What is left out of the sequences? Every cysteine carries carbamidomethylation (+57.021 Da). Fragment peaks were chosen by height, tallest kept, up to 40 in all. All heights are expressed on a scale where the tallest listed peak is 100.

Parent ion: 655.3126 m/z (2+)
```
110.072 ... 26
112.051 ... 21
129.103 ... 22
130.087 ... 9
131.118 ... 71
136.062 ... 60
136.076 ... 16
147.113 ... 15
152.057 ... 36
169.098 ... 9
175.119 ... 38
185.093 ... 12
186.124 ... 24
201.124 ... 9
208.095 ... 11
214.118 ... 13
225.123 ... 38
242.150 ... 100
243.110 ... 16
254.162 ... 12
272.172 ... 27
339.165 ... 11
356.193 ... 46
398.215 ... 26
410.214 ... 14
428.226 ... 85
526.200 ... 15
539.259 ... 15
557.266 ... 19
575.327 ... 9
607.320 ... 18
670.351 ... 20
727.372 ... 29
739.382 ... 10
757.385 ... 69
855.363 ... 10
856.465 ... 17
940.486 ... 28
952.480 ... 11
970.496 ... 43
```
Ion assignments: 175.12: y1 +R, 526.20: y4 +PSS[Phospho], 855.36: y7 +SLE, 242.15: b2 +LQ, 356.19: b3 +N, 428.23: y4-H3PO4, 557.27: y5-H3PO4, 670.35: y6-H3PO4, 757.39: y7-H3PO4, 970.50: y9-H3PO4, 225.12: b2-NH3, 339.17: b3-NH3, 185.09: int(PS), 186.12: int(NV-CO), 201.12: int(SL), 214.12: int(NV), 243.11: int(QN)
ID: LQNVSLEPSS[Phospho]R (0.50); LQNVSLEPS[Phospho]SR (0.45)
Measured neutral mass: 1308.611 Da

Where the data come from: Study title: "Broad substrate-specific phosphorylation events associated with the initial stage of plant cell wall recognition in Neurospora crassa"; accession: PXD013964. In terms of species, the sample is from Neurospora crassa. Conditions of this sample: strain: FGSC 2489; genotype: wild type; medium: Vogel's salts, pre-grown on 2% sucrose; treatment: cellobiose; dose: 0.5%; time: 2 minute; extract: IMAC phosphopeptide enrichment. What were the spectra measured on? Q Exactive.